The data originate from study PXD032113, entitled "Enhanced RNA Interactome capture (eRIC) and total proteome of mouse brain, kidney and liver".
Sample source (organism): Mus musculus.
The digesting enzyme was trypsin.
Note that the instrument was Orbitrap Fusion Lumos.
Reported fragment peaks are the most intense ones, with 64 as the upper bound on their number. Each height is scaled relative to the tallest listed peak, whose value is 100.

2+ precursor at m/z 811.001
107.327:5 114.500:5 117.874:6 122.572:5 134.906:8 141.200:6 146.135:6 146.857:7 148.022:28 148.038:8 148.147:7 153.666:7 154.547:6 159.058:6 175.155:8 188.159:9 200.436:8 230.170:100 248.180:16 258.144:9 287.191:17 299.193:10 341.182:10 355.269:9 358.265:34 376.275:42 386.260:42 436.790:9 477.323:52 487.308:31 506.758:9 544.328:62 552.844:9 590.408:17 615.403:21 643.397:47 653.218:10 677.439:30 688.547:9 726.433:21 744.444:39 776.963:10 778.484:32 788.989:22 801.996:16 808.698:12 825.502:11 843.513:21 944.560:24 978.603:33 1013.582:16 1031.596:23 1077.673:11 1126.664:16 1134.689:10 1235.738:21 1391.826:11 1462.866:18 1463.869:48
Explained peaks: {"376.275": "y1", "477.323": "y2", "590.408": "y3", "677.439": "y4", "778.484": "y5", "978.603": "y7", "1077.673": "y8", "1134.689": "y9", "1235.738": "y10", "287.191": "b1", "386.260": "b2", "487.308": "b3", "544.328": "b4", "643.397": "b5", "744.444": "b6", "843.513": "b7", "944.560": "b8", "1031.596": "b9", "726.433": "b6-H2O", "825.502": "b7-H2O", "1013.582": "b9-H2O", "1126.664": "b10-H2O", "358.265": "a2", "615.403": "a5", "801.996": "p-H2O^2+", "258.144": "int(VTG)", "230.170": "intact tag"}
Candidate sequences: {"[+229.1629]-GVTGVTVTSITK[+229.1629]": "99%"}
Modified residues: a TMT 6/10/11-plex tag on the N-terminus and a TMT 6/10/11-plex tag on K12; Bonds covered: 11 of 11; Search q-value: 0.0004; Precursor neutral mass: 1619.987 Da; Order taken from the database: none